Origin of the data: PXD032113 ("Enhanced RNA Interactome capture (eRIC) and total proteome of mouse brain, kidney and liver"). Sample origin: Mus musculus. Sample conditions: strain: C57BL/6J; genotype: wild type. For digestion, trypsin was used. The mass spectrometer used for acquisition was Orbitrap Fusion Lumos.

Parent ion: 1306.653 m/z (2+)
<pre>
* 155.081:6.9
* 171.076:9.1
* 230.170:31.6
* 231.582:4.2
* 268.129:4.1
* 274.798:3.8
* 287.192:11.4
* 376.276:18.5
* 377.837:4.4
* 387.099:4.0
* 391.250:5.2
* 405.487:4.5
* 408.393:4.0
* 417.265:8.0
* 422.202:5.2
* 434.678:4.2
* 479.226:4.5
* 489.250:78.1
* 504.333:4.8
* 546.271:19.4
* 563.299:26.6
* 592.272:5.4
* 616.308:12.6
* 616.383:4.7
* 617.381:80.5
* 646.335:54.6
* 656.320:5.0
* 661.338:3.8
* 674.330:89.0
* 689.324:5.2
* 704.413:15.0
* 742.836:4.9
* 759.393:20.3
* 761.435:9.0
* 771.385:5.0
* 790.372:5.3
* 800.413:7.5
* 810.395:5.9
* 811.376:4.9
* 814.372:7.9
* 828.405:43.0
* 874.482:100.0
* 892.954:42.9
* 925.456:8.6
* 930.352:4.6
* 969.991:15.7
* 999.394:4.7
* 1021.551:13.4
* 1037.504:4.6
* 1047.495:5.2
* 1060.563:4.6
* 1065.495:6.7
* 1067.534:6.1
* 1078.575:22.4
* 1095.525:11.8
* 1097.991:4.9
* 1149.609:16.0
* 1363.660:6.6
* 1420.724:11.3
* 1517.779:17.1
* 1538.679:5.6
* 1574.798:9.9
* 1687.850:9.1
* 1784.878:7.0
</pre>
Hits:
1. (tmt)-GSDGQPGPP(ox)GPP(ox)GTAGFP(ox)GSP(ox)GAK(tmt), likely
What each peak is: y1 = 376.276, y3 = 504.333, y4 = 617.381, y5 = 704.413, y6 = 761.435, y7 = 874.482, y8 = 1021.551, y9 = 1078.575, y10 = 1149.609, y13 = 1420.724, y14 = 1517.779, y14++ = 759.393, y15 = 1574.798, y16 = 1687.850, y17++ = 892.954, y19++ = 969.991, b1 = 287.192, b3 = 489.250, b4 = 546.271, b5 = 674.330, b6 = 771.385, b7 = 828.405, b8 = 925.456, b10 = 1095.525, y9-H2O = 1060.563, b5-H2O = 656.320, b7-H2O = 810.395, b7-NH3 = 811.376, a5 = 646.335, a7 = 800.413, a10 = 1067.534, int PG = 155.081, int P(ox)G = 171.076, int GPP(ox) = 268.129, int PGPP(ox)G = 422.202, cleaved tag = 230.170